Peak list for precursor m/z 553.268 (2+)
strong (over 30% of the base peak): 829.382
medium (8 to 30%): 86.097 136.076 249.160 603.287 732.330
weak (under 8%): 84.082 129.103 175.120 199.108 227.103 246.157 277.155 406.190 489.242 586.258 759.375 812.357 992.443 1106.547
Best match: LYPENNEAR
Assignment confidence: 99%
Modified residues: none | Bonds covered: 7 of 8
Labelled peaks: 86.10 L/I immonium; 136.08 Y immonium; 175.12 y1; 199.11 int. PE-CO; 227.10 int. PE; 246.16 y2; 249.16 a2; 277.16 b2; 406.19 y7-H2O^2; 489.24 y4; 586.26 y5-NH3; 603.29 y5; 732.33 y6; 812.36 y7-NH3; 829.38 y7; 992.44 y8

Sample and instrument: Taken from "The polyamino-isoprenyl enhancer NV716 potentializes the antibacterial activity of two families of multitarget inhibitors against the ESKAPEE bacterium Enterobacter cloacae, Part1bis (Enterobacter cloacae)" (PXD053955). Organism of origin: Enterobacter cloacae. The sample: strain: ATCC 23355; material: cell lysate; extract: streptavidin enrichment of click-labelled proteins. The protease here was trypsin. Tandem mass spectra were obtained on Q Exactive Plus. Note that fragments of known charge are reported as if singly charged.